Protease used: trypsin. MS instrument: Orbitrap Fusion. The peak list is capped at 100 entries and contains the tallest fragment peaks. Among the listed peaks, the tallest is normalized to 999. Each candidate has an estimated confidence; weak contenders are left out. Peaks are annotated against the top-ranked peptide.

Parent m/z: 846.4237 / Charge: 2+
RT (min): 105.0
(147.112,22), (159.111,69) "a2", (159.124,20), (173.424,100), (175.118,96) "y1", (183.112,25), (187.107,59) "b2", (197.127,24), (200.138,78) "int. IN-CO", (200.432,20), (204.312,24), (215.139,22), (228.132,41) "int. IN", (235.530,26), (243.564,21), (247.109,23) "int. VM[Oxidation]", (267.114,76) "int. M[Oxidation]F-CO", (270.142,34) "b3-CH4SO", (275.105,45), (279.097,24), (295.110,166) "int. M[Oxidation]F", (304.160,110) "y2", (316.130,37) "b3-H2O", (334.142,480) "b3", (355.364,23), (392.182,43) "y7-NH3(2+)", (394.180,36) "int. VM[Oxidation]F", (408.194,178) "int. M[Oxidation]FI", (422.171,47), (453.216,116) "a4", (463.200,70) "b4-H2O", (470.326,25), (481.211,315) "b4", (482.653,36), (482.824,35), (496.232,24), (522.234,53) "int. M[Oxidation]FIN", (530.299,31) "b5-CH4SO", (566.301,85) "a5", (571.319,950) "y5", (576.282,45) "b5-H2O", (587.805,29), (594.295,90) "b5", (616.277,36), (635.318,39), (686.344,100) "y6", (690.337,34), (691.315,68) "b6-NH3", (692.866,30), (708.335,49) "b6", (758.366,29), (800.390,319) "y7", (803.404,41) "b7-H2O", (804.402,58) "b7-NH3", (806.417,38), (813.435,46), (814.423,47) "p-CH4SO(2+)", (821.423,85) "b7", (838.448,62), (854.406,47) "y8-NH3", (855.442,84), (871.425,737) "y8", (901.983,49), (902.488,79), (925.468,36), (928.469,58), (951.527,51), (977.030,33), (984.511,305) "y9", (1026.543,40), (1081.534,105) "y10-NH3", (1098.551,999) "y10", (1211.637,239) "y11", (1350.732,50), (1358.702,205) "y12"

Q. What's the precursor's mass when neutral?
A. Multiplying (m/z − 1.00728) by 2 gives a neutral mass of 1690.833 Da.

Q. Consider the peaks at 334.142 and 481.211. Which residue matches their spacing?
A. Here the gap is 147.069, a match for phenylalanine (F) with its residue mass of 147.068.

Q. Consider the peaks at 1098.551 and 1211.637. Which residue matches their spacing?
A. The residue mass of leucine or isoleucine (L/I) is 113.084, which matches the gap of 113.086.

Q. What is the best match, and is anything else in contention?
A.
- SVM[Oxidation]FINLANDPAVER, probability 0.99

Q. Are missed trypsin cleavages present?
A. Zero missed sites.